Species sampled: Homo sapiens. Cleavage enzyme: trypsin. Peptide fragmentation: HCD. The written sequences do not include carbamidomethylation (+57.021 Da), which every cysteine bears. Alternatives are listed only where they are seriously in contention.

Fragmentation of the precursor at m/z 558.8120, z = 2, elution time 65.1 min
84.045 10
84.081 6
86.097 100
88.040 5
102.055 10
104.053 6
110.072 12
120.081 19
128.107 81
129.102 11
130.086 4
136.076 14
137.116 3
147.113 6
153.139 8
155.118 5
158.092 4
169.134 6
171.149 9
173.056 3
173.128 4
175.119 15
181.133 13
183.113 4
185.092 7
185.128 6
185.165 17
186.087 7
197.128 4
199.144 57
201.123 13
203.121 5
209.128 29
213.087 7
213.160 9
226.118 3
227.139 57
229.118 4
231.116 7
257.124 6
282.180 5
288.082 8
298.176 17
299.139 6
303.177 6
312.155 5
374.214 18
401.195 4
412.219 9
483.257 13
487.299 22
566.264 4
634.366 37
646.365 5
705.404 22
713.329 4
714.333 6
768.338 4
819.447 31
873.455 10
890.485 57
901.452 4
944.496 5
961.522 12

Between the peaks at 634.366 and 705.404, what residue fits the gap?
Difference 71.038, in line with alanine (A) (residue mass 71.037).

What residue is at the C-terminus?
That is arginine (R).

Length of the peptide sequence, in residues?
Peptide length = 10 residues.

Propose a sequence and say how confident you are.
[Acetyl]-LAANAFLAQR
Match probability: 0.99

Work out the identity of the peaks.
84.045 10 immonium Q-NH3
84.081 6 unknown
86.097 100 immonium L/I
88.040 5 unknown
102.055 10 unknown
104.053 6 unknown
110.072 12 unknown
120.081 19 immonium F
128.107 81 a1
129.102 11 unknown
130.086 4 unknown
136.076 14 unknown
137.116 3 unknown
147.113 6 unknown
153.139 8 unknown
155.118 5 unknown
158.092 4 y1-NH3
169.134 6 unknown
171.149 9 unknown
173.056 3 unknown
173.128 4 unknown
175.119 15 y1
181.133 13 unknown
183.113 4 unknown
185.092 7 unknown
185.128 6 internal LA
185.165 17 unknown
186.087 7 internal AN
197.128 4 unknown
199.144 57 a2
201.123 13 unknown
203.121 5 unknown
209.128 29 b2-H2O
213.087 7 unknown
213.160 9 unknown
226.118 3 unknown
227.139 57 b2
229.118 4 unknown
231.116 7 unknown
257.124 6 internal AAN
282.180 5 unknown
288.082 8 unknown
298.176 17 b3
299.139 6 unknown
303.177 6 y2
312.155 5 unknown
374.214 18 y3
401.195 4 unknown
412.219 9 b4
483.257 13 b5
487.299 22 y4
566.264 4 unknown
634.366 37 y5
646.365 5 unknown
705.404 22 y6
713.329 4 unknown
714.333 6 unknown
768.338 4 unknown
819.447 31 y7
873.455 10 y8-NH3
890.485 57 y8
901.452 4 unknown
944.496 5 y9-NH3
961.522 12 y9

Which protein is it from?
UDP-glucose 6-dehydrogenase (UGDH, O60701), residues 221 to 230.

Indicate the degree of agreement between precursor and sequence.
Theory gives m/z 558.8116; the error is then +0.6 ppm.

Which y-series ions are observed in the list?
y1, y2, y3, y4, y5, y6, y7, y8 and y9.